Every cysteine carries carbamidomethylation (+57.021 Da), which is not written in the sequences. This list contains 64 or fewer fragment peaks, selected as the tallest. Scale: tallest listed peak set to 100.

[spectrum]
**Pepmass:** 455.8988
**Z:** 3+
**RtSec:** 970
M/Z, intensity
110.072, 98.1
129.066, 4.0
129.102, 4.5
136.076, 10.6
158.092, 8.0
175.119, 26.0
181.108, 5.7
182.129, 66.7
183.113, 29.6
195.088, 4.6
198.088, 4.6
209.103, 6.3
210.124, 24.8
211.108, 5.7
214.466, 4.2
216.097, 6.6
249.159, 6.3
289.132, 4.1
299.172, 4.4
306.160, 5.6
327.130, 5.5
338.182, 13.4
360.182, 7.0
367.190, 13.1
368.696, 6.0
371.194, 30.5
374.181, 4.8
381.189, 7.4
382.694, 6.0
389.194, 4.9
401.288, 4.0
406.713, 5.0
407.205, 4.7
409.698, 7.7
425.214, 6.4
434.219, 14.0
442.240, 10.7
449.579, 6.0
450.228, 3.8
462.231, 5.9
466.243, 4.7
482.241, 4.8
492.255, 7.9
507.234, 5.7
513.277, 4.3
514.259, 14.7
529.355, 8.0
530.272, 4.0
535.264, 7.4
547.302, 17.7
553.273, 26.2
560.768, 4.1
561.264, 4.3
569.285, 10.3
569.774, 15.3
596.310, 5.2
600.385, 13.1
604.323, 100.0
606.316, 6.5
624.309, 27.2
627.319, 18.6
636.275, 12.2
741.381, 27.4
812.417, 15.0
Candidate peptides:
#1 (pyro)-QVQSQAHGLQMR (0.90)
Modified residues: cyclisation to pyroglutamate on the N-terminus
Elemental formula: C56H92N20O18S
Theoretical neutral mass: 1364.6619 Da
Precursor error: +9.3 ppm
Matched intensity: 54%
Cleavages seen: 9 of 11
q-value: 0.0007
Source protein: Structural maintenance of chromosomes protein 1A (SMC1A, Q14683)
Order not fixed by the main ion series: Q1-V2, S4-Q5
Peaks accounted for: 175.119 is y1, 306.160 is y2, 434.219 is y3, 547.302 is y4, 604.323 is y5, 741.381 is y6, 371.194 is y6^2+, 812.417 is y7, 406.713 is y7^2+, 514.259 is y9^2+, 211.108 is b2, 158.092 is y1-NH3, 289.132 is y2-NH3, 530.272 is y4-NH3, 462.231 is y8-NH3^2+, 569.285 is y10-H2O^2+, 569.774 is y10-NH3^2+, 183.113 is a2, 181.108 is int(AH-CO), 195.088 is int(HG), 198.088 is int(QS-H2O), 209.103 is int(AH), 216.097 is int(QS), 299.172 is int(GLQ), 110.072 is immonium H
Further peaks fit a co-eluting peptide: RLENNHAQLLR, 3+, precursor 455.26. Ions: 401.288 is y3, 513.277 is b4, 600.385 is y5, 627.319 is b5

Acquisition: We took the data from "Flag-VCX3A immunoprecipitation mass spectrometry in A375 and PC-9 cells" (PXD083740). Sample origin: Homo sapiens. The proteins were cleaved with trypsin. Instrument = Q Exactive HF; fragmentation = HCD.